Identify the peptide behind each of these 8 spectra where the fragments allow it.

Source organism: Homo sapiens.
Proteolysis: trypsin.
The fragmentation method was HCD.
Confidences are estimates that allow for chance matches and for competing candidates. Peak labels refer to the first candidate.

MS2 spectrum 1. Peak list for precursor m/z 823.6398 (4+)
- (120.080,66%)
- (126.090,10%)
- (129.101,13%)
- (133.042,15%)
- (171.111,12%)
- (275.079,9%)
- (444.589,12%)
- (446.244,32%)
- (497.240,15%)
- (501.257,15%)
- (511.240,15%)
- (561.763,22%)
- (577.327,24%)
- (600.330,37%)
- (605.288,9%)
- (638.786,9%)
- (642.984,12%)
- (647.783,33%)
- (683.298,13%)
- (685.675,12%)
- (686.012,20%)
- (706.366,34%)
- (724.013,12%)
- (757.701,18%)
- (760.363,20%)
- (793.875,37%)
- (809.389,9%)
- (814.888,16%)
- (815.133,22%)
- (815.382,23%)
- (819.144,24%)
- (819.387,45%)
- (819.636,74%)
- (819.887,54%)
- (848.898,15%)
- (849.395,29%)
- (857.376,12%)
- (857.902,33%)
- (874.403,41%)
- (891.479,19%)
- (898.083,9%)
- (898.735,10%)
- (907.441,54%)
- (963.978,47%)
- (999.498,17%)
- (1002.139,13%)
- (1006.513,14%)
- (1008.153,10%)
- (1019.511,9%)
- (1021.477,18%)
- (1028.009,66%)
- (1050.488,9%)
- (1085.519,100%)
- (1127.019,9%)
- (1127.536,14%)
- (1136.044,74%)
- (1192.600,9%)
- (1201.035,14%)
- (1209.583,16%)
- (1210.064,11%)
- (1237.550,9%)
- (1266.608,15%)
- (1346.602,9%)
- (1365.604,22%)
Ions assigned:
577.33 → y5
706.37 → y6 +E
891.48 → y8 +GK
446.24 → y8^2
1006.51 → y9 +D
1192.60 → y10 +W
793.88 → y13^2 +HQE
857.90 → y14^2 +Q
907.44 → y15^2 +V
605.29 → y15^3
963.98 → y16^2 +L
642.98 → y16^3
999.50 → y17^2 +A
1028.01 → y18^2 +G
685.68 → y18^3
1085.52 → y19^2 +D
724.01 → y19^3
1136.04 → y20^2 +T
757.70 → y20^3
1209.58 → y21^2 +F
1266.61 → y22^2 +N
1346.60 → y23^2 +C[Carbamidomethyl]
898.08 → y23^3
171.11 → b1 +[Acetyl]-K
501.26 → b4 +TQT
600.33 → b5 +V
760.36 → b6 +C[Carbamidomethyl]
874.40 → b7 +N
1021.48 → b8 +F
511.24 → b8^2
561.76 → b9^2 +T
1237.55 → b10 +D
647.78 → b11^2 +G
1365.60 → b12 +A
683.30 → b12^2
1050.49 → b18^2
1201.04 → b20^2 +WD
848.90 → y14-H2O^2
849.40 → y14-NH3^2
1019.51 → y18-NH3^2
1127.02 → y20-H2O^2
1127.54 → y20-NH3^2
857.38 → b7-NH3
638.79 → b11-H2O^2
819.14 → precursor-H2O^4
819.39 → precursor-NH3^4
275.08 → int(C[Carbamidomethyl]N)
120.08 → F immonium
133.04 → C(cam) immonium
686.01 → y18^3 M+1
819.64 → precursor-NH3^4 M+1
819.89 → precursor-NH3^4 M+2
Call: [Acetyl]-KTQTVC[Carbamidomethyl]NFTDGALVQHQEWDGKESTITR [99%]

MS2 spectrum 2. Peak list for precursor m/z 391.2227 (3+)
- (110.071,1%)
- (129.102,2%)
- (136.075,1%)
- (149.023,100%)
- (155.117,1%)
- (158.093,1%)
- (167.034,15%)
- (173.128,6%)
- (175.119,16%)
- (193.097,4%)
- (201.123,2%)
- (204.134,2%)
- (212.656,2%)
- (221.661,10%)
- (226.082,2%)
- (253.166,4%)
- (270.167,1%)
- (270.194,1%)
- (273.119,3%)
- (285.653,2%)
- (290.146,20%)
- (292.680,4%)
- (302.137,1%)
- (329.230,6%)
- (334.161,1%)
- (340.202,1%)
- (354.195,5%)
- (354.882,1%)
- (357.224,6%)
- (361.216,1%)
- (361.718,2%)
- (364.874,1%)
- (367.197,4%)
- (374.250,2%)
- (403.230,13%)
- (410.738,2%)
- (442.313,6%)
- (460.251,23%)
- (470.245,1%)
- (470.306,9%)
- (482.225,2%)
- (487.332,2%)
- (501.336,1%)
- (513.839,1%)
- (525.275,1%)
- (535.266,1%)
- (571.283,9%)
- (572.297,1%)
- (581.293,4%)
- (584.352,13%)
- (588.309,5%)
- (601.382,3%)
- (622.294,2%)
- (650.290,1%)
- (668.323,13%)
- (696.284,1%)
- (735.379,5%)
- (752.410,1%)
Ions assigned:
175.12 → y1 +R
290.15 → y2 +D
403.23 → y3 +L
460.25 → y4 +G
588.31 → y5 +Q
270.19 → b2 +LR
357.22 → b3 +S
470.31 → b4 +I
584.35 → b5 +N
292.68 → b5^2
158.09 → y1-NH3
273.12 → y2-NH3
571.28 → y5-NH3
285.65 → y5-H2O^2
253.17 → b2-NH3
752.41 → b7-NH3
329.23 → a3
442.31 → a4
Call: LRSINQGLDR [99%]

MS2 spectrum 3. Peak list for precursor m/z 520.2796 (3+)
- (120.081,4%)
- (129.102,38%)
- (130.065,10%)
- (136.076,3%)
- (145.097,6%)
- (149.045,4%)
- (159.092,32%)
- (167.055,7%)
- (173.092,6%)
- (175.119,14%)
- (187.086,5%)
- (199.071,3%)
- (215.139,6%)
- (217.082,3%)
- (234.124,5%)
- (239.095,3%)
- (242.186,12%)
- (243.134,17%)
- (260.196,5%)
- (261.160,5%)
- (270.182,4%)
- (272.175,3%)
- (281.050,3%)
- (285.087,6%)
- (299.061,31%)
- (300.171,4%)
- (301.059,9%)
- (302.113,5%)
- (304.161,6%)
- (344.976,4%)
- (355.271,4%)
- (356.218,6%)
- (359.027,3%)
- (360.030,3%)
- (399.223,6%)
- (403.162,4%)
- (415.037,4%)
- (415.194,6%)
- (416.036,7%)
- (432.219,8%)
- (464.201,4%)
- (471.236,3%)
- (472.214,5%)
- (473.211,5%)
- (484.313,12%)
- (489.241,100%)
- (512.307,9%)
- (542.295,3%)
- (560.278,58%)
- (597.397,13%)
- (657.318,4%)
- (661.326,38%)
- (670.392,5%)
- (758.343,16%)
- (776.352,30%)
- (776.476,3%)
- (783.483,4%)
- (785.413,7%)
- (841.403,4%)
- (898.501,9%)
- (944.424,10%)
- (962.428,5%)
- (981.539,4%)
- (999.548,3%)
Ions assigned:
175.12 → y1 +R
304.16 → y2 +E
432.22 → y3 +Q
489.24 → y4 +G
560.28 → y5 +A
661.33 → y6 +T
776.35 → y7 +D
962.43 → y8 +W
242.19 → b2 +IK
355.27 → b3 +L
484.31 → b4 +Q[Deamidated]
597.40 → b5 +I
898.50 → b7 +WD
999.55 → b8 +T
415.19 → y3-NH3
472.21 → y4-NH3
758.34 → y7-H2O
944.42 → y8-H2O
473.21 → y8-NH3^2
981.54 → b8-H2O
145.10 → int(TA-CO)
173.09 → int(TA)
199.07 → int(DT-H2O)
215.14 → int(LQ[Deamidated]-CO)
217.08 → int(DT)
243.13 → int(LQ[Deamidated])
272.18 → int(IW-CO)
300.17 → int(IW)
302.11 → int(WD)
356.22 → int(LQ[Deamidated]I)
403.16 → int(WDT)
542.30 → int(LQ[Deamidated]IW)
159.09 → W immonium
Call: IKLQ[Deamidated]IWDTAGQER [55%]; IKLQ[Deamidated]LWDTAGQER [20%]; IKIQ[Deamidated]LWDTAGQER [20%]
Leucine and isoleucine cannot be told apart here.

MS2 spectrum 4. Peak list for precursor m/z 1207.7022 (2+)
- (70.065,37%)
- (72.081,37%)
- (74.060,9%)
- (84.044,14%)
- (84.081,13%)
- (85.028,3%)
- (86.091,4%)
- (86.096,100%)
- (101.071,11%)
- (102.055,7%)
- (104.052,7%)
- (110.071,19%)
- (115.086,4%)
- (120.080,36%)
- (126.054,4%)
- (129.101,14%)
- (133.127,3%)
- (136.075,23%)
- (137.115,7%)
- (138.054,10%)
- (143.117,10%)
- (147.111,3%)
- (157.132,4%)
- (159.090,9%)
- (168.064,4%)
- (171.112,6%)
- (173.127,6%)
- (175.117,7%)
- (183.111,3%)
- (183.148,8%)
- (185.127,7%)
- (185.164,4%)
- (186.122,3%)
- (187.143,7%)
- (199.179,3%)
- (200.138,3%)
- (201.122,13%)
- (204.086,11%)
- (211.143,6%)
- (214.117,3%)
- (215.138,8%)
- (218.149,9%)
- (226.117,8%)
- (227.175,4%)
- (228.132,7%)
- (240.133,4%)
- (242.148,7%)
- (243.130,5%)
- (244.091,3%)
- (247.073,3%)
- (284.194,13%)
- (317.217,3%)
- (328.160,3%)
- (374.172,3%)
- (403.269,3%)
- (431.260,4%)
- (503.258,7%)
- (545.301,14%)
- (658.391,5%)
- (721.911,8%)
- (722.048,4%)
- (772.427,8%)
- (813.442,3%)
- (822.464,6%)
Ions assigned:
147.11 → y1 +K
218.15 → y2 +A
317.22 → y3 +V
658.39 → y6 +INN
171.11 → b2 +IG
284.19 → b3 +L
431.26 → b4 +F
545.30 → b6 +GG
772.43 → b9 +AGV
822.46 → b17^2
129.10 → y1-H2O
200.14 → y2-H2O
201.12 → y2-NH3
813.44 → b17-H2O^2
143.12 → a2
403.27 → a4
186.12 → int(GK)
199.18 → int(LI-CO)
214.12 → int(NV)
215.14 → int(EL-CO)
227.18 → int(LI)
228.13 → int(IN)
243.13 → int(EL)
328.16 → int(NNV)
374.17 → int(IME)
72.08 → V immonium
74.06 → T immonium
84.04 → E-H2O immonium
84.08 → K-NH3 immonium
86.10 → L/I immonium
102.06 → E immonium
104.05 → M immonium
120.08 → F immonium
Call: IGLFGGAGVGKTVLIMELINNVAK [90%]

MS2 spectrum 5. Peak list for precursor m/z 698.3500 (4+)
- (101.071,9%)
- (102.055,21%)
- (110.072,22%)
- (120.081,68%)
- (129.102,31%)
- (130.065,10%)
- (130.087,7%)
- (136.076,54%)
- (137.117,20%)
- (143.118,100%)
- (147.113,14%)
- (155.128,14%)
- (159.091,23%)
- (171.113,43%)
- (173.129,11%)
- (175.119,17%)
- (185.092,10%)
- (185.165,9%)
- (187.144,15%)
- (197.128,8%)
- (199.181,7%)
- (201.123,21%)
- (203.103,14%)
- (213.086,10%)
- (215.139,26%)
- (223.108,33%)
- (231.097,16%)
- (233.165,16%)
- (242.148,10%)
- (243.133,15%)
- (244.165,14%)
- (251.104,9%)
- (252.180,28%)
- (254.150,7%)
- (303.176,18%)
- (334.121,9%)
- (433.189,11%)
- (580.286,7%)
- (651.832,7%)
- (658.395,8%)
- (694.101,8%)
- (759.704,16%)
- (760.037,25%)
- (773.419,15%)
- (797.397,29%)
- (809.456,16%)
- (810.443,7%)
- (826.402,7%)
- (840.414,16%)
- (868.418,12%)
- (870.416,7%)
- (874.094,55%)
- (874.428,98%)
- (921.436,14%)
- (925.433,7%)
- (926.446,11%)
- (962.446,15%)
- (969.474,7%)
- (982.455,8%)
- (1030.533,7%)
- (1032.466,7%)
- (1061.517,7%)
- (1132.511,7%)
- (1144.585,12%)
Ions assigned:
175.12 → y1 +R
826.40 → y13^2
926.45 → y15^2 +AE
759.70 → y19^3
797.40 → y20^3 +L
840.41 → y21^3 +E
874.09 → y22^3 +T
171.11 → b2 +AV
651.83 → b12^2
254.15 → b3-H2O
143.12 → a2
244.17 → a3
694.10 → precursor-NH3^4
101.07 → Q immonium
102.06 → E immonium
136.08 → Y immonium
159.09 → W immonium
760.04 → y19^3 M+1
874.43 → y22^3 M+1
Call: AVTELGRPDAEYWN[Deamidated]SQKDILEQAR [35%]; AVTELGRPDAEYWNSQ[Deamidated]KDILEQAR [30%]; AVTELGRPDAEYWNSQKDILEQ[Deamidated]AR [20%]
The peaks do not settle the modification site.

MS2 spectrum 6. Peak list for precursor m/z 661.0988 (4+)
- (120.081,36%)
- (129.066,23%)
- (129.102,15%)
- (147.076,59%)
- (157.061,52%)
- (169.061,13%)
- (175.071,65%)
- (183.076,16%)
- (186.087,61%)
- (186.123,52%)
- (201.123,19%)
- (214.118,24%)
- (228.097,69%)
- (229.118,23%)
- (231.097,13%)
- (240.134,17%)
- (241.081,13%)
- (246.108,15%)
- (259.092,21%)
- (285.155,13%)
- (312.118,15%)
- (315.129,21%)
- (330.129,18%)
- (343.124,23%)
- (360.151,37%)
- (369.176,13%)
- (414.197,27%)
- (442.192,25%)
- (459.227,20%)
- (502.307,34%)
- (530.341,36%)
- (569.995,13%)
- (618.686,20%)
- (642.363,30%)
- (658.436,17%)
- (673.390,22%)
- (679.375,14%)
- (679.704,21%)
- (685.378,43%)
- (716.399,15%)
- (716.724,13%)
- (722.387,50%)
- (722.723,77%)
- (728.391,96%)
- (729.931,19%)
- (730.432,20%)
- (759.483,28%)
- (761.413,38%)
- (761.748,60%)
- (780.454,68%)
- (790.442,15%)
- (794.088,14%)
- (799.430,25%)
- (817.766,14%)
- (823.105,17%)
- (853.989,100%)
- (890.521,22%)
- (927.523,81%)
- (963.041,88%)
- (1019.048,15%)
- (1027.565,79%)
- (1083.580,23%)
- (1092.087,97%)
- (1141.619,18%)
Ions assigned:
530.34 → y4
658.44 → y5 +K
759.48 → y6 +T
890.52 → y7 +M
502.31 → y8^2 +I
673.39 → y11^2 +ARD
729.93 → y12^2 +L
780.45 → y13^2 +T
853.99 → y14^2 +F
927.52 → y15^2 +F
618.69 → y15^3
963.04 → y16^2 +A
642.36 → y16^3
1027.57 → y17^2 +E
685.38 → y17^3
1092.09 → y18^2 +E
728.39 → y18^3
1141.62 → y19^2 +V
761.41 → y19^3
799.43 → y20^3 +N
823.11 → y21^3 +A
175.07 → b2 +SS
246.11 → b3 +A
360.15 → b4 +N
129.10 → y1-H2O
1019.05 → y17-NH3^2
1083.58 → y18-NH3^2
157.06 → b2-H2O
228.10 → b3-H2O
343.12 → b4-NH3
442.19 → b5-NH3
147.08 → a2
186.09 → int(AN)
186.12 → int(NV-CO)
201.12 → int(VE-CO)
214.12 → int(NV)
229.12 → int(VE)
231.10 → int(EE-CO)
241.08 → int(EE-H2O)
259.09 → int(EE)
285.16 → int(ANV)
312.12 → int(EEA-H2O)
330.13 → int(EEA)
414.20 → int(ANVE)
120.08 → F immonium
730.43 → y12^2 M+1
761.75 → y19^3 M+1
Call: SSANVEEAFFTLARDIMTKLNRK [99%]

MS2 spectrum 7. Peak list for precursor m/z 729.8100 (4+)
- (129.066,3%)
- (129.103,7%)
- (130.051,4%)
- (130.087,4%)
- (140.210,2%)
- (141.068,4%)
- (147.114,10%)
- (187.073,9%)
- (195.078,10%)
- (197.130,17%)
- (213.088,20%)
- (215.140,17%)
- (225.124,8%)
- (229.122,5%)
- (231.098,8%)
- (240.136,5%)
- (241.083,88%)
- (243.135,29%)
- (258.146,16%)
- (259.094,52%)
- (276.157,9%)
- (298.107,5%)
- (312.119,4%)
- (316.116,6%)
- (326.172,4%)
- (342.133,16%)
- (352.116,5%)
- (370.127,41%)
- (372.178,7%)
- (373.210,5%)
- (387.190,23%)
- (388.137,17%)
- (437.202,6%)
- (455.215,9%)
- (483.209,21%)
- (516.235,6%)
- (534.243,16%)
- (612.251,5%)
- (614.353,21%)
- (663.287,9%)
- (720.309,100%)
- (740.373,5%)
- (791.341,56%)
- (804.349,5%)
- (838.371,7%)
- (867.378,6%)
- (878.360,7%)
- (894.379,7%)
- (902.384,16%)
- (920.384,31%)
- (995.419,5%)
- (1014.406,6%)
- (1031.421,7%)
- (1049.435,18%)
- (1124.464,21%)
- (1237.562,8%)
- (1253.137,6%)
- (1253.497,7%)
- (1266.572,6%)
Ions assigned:
147.11 → y1 +K
276.16 → y2 +E
534.24 → y4 +EE
663.29 → y5 +E
720.31 → y6 +G
791.34 → y7 +A
920.38 → y8 +E
1049.44 → y9 +E
259.09 → b2 +EE
388.14 → b3 +E
129.10 → y1-H2O
130.09 → y1-NH3
258.15 → y2-H2O
387.19 → y3-H2O
516.24 → y4-H2O
902.38 → y8-H2O
1031.42 → y9-H2O
241.08 → b2-H2O
370.13 → b3-H2O
483.21 → b4-H2O
612.25 → b5-H2O
231.10 → a2
129.07 → int(AG)
187.07 → int(GE)
215.14 → int(EL-CO)
225.12 → int(EL-H2O)
229.12 → int(VE)
243.14 → int(EL)
298.11 → int(GEE-H2O)
316.12 → int(GEE)
372.18 → int(EEL)
Call: EEELEETGN[Deamidated]QHNDVEIEEAGEEEEK [70%]; EEELEETGNQHN[Deamidated]DVEIEEAGEEEEK [10%]; EEELEETGNQ[Deamidated]HNDVEIEEAGEEEEK [5%]
The peaks do not settle the modification site.

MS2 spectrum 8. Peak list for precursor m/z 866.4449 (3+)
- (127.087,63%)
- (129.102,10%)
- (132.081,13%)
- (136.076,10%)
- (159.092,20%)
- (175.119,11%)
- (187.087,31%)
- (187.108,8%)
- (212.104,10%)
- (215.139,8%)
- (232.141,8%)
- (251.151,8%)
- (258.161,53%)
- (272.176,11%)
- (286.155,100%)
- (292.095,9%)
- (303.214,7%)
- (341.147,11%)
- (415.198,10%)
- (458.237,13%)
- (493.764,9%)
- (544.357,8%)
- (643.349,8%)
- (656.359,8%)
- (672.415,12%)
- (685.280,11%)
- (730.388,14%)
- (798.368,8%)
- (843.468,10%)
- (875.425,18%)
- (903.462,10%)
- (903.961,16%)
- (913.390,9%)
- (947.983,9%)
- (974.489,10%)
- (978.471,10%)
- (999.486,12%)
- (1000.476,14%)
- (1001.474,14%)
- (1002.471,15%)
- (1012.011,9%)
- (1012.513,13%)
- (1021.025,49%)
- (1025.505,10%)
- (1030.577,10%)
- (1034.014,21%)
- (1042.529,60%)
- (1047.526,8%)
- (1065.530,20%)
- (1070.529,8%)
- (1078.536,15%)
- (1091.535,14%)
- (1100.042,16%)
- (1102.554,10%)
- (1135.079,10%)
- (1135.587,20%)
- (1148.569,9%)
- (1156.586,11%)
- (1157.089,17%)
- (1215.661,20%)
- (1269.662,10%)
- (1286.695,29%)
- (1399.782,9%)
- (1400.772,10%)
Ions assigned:
303.21 → y2 +RK
544.36 → y4 +QI
672.42 → y5 +Q
1030.58 → y8 +N[Deamidated]SR
1215.66 → y10 +NA
1286.70 → y11 +A
1399.78 → y12 +I
1042.53 → y18^2
1100.04 → y19^2 +D
1156.59 → y20^2 +L
286.16 → b2 +VW
129.10 → y1-H2O
1269.66 → y11-NH3
1034.01 → y18-NH3^2
1091.54 → y19-NH3^2
258.16 → a2
341.15 → int(PNE)
415.20 → int(WLD)
685.28 → int(PNETNE)
159.09 → W immonium
1157.09 → y20^2 M+1
Call: VWLDPNETNEIANAN[Deamidated]SRQQIRK [65%]; VWLDPNETNEIANANSRQ[Deamidated]QIRK [15%]; VWLDPNETNEIAN[Deamidated]ANSRQQIRK [10%]; anything else [10%]
The peaks do not settle the modification site.